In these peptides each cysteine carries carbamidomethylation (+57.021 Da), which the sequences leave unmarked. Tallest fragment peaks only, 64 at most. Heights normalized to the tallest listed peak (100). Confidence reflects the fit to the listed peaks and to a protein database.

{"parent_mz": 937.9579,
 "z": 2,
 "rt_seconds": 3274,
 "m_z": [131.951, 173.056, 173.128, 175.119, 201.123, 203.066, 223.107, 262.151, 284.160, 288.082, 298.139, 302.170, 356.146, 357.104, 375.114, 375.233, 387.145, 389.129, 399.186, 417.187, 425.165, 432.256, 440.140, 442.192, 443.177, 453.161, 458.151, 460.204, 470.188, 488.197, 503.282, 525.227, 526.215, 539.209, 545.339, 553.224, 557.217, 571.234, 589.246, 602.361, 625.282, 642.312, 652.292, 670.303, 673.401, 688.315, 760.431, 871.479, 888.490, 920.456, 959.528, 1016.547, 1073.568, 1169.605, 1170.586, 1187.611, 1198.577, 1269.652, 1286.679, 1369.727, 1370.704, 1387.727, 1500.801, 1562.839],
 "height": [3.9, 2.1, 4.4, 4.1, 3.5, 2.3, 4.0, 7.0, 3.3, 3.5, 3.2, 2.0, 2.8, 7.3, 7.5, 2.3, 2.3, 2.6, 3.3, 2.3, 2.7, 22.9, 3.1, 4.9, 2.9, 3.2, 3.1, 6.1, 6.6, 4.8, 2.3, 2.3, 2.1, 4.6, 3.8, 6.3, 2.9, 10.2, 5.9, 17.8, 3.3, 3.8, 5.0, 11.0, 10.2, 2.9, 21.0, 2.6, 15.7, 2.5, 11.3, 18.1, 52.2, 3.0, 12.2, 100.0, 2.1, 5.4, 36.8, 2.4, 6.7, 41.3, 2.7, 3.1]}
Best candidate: GDDSLTVNGGAQSAGIGLSR
Probability correct: 0.90
PTMs: none
Formula: C75H127N25O31
Mass error: -6.3 ppm
Share of listed intensity explained: 85%
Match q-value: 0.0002
Protein's organism: Segatella baroniae
Precursor neutral mass: 1873.901 Da
Order not fixed by the main ion series: G1-D2
Peak assignments: 173.056: b2, 173.128: internal SL-CO, 175.119: y1, 201.123: internal SL, 203.066: internal DS, 262.151: y2, 284.160: internal SLT-H2O, 288.082: b3, 302.170: internal SLT, 357.104: b4-H2O, 375.114: b4, 375.233: y3, 432.256: y4, 460.204: a5, 470.188: b5-H2O, 488.197: b5, 545.339: y5, 571.234: b6-H2O, 589.246: b6, 602.361: y6, 670.303: b7-H2O, 673.401: y7, 688.315: b7, 760.431: y8, 888.490: y9, 959.528: y10, 1016.547: y11, 1073.568: y12, 1169.605: y13-H2O, 1170.586: y13-NH3, 1187.611: y13, 1269.652: y14-NH3, 1286.679: y14, 1369.727: y15-H2O, 1370.704: y15-NH3, 1387.727: y15, 1500.801: y16

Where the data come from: This sample is of Segatella baroniae B14 origin. The sample: strain: B14; material: cells; medium: M2-B. For digestion, trypsin was used. Acquisition details: instrument Q Exactive HF, fragmentation HCD.